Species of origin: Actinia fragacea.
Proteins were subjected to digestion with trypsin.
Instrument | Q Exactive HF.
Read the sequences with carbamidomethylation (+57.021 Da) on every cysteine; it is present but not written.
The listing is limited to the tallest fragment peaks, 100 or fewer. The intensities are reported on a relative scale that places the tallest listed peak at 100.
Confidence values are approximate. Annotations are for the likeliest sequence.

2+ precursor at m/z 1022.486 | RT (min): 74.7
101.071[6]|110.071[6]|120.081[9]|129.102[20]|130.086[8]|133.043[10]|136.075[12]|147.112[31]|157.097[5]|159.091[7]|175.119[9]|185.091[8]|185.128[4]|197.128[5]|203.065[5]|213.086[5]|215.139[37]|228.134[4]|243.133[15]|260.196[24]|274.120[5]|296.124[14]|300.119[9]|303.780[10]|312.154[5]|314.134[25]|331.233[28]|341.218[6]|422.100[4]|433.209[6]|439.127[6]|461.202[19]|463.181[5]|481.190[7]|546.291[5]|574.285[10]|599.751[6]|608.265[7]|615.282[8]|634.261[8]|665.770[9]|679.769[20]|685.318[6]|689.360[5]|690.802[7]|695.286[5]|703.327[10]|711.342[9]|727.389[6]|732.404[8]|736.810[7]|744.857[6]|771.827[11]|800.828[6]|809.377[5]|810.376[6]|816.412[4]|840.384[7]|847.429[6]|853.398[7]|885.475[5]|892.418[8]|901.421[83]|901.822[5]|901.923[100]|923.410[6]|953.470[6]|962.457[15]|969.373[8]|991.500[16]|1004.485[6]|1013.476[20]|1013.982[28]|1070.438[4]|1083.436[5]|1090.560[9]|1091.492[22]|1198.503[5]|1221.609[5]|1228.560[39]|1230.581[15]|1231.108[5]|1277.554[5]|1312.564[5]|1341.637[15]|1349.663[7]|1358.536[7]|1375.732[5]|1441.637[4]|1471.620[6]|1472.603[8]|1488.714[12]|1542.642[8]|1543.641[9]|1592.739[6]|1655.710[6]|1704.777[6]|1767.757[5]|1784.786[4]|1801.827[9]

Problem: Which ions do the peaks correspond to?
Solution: immonium Q (101.071), immonium H (110.071), immonium F (120.081), y1-H2O (129.102), y1-NH3 (130.086), immonium C(cam) (133.043), y1 (147.112), int(PS-CO) (157.097), int(PS) (185.091), int(IA) (185.128), a2 (215.139), b2 (243.133), y2 (260.196), int(CI) (274.120), int(PSE-H2O) (296.124), int(PSE) (314.134), y3 (331.233), int(PSEF) (461.202), int(PSEFL) (574.285), b6-H2O (685.318), b6 (703.327), int(PSEFLH) (711.342), y6 (732.404), y12 2+ (744.857), b13 2+ (800.828), y13 2+ (809.377), b7 (816.412), y7 (847.429), y15-H2O 2+ (892.418), y15 2+ (901.421), y15 2+ isotope (901.923), b8 (953.470), y8 (962.457), prec-H2O 2+ (1013.476), prec-H2O 2+ isotope (1013.982), y9 (1091.492), y10 (1228.560), b11 (1312.564), y11 (1341.637), y12 (1488.714), y14 (1704.777), b15-NH3 (1767.757), b15 (1784.786), y15 (1801.827)

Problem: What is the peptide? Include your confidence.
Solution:
1) EIPSEFLHEDDQCIAIK [0.99]

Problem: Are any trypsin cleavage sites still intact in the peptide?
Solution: The peptide contains none.

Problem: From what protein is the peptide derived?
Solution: Histidine triad nucleotide-binding protein 1-like (LOC116301312, A0A6P8IH83, Actinia tenebrosa), residues 15 to 31.

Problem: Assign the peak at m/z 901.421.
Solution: m/z 901.421 is assigned as y15 2+, that is, the last 15 residues (PSEFLHEDDQCIAIK), charge 2+.